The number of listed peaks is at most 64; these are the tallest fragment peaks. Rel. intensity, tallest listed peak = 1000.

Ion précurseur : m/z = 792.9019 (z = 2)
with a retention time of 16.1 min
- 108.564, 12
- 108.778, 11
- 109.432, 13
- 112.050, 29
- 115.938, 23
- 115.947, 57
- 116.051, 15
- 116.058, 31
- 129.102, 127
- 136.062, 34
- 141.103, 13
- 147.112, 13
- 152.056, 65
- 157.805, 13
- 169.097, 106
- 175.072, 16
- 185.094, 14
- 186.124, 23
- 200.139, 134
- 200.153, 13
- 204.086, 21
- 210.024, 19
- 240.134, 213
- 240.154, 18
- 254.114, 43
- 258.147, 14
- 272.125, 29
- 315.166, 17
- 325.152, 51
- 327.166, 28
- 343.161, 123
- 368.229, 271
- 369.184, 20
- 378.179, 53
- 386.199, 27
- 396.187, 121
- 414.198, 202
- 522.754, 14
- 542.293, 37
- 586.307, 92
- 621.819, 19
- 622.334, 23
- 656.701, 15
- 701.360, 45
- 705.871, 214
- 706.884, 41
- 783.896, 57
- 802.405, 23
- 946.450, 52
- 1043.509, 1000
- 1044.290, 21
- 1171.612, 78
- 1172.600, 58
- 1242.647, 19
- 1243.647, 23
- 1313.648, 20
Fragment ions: 701.36 [y7]; 802.41 [y8 +T]; 946.45 [y10 +GS]; 1043.51 [y11 +P]; 1171.61 [y12 +K]; 586.31 [y12++]; 1242.65 [y13 +A]; 621.82 [y13++]; 705.87 [y15++ +PA]; 175.07 [b2 +SS]; 272.13 [b3 +P]; 343.16 [b4 +A]; 414.20 [b5 +A]; 542.29 [b6 +K]; 254.11 [b3-H2O]; 325.15 [b4-H2O]; 396.19 [b5-H2O]; 315.17 [a4]; 783.90 [p-H2O++]; 141.10 [internal-PA-CO]; 169.10 [internal-PA]; 200.14 [internal-AK]; 240.13 [internal-PAA]; 327.17 [internal-SPAA]; 368.23 [internal-PAAK]; 1243.65 [y13 M+1]
Proposed peptides:
1. SSPAAKPGSTPSRPSSA - 99%
Modified residues: none | Formula: C65H109N21O25 | Theoretical neutral mass: 1583.7903 Da | Precursor error: -0.7 ppm | Explained intensity: 78% | Cleavages seen: 8 of 16 | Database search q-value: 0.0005 | Source protein: Microtubule-associated protein RP/EB family member 2 (MAPRE2, Q15555) | Peptide ends: one end was not made by the enzyme

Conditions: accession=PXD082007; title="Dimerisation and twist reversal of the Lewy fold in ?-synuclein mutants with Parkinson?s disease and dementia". Species of origin: Homo sapiens. The sample: material: brain; extract: sarkosyl-insoluble fraction; method: label-free LC-MS/MS, Q Exactive Plus. The enzyme used for digestion was trypsin. Fragmented using HCD.